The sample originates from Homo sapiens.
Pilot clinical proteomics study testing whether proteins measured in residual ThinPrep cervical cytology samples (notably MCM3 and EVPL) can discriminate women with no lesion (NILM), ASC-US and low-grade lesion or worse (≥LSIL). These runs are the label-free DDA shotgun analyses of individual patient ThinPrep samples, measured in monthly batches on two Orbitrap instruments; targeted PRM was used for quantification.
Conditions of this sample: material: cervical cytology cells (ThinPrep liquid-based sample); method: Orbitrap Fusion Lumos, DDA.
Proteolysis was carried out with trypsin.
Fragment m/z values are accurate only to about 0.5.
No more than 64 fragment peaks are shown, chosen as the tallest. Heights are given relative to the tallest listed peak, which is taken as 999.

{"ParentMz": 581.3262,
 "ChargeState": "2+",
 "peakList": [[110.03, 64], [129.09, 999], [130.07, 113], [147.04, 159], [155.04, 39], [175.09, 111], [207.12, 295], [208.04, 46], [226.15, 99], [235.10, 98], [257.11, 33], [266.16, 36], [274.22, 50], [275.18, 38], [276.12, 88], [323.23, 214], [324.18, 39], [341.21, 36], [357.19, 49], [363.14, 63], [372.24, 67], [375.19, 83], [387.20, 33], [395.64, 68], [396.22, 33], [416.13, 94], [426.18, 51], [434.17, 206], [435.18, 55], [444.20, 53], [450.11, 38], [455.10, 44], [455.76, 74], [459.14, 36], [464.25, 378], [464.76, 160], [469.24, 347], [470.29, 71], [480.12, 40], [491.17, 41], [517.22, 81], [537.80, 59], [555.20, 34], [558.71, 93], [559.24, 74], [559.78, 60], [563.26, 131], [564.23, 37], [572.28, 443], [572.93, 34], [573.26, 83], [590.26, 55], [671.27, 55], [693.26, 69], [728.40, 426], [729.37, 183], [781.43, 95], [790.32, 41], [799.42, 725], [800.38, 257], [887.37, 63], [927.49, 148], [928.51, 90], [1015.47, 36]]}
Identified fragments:
129.09  y1-H2O+
799.42  y8+
728.40  y7+
464.25  y9++
469.24  y4+
207.12  a2+
800.38  y8+ iso1
434.17  b4+
729.37  y7+ iso1
147.04  y1+
927.49  y9+
235.10  b2+
781.43  y8-H2O+
416.13  b4-H2O+
928.51  y9+ iso1
470.29  y4+ iso1
693.26  b7+
372.24  y3+
363.14  b3+
887.37  b9+
537.80  y10++
435.18  b4+ iso1
590.26  b6+
671.27  y6+
491.17  b5+
790.32  b8+
275.18  y2+
1015.47  b10+
555.20  y5-NH3+
257.11  y2-H2O+
Interpretation: SFKAGVCPPKK
Match probability: 99%
Modified residues: none
Molecular formula: C53H88N14O13S
Precursor error: +0.2 ppm
Backbone bonds with an ion: 10 of 10
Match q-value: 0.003
Source protein: Antileukoproteinase (SLPI, P03973)
Location: 29-39
Neutral mass: 1160.638 Da
Residues the ladder does not order: none